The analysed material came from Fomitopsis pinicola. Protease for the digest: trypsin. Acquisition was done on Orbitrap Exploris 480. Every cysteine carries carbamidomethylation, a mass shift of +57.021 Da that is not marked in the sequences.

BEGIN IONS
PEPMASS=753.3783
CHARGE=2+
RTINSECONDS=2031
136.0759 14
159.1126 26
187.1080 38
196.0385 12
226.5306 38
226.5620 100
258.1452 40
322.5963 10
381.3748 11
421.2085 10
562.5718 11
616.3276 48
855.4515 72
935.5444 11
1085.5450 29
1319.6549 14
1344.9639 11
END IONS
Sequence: SVAYTEPAAPVGEKS - strong
Mods: none | Bonds covered: 5 of 14 | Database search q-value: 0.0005 | Neutral mass: 1504.742 Da
Assigned peaks: 136.0759 is immonium Y, 159.1126 is a2+, 187.1080 is b2+, 258.1452 is b3+, 421.2085 is b4+, 616.3276 is y6+, 855.4515 is y9+, 1085.5450 is y11+, 1319.6549 is y13+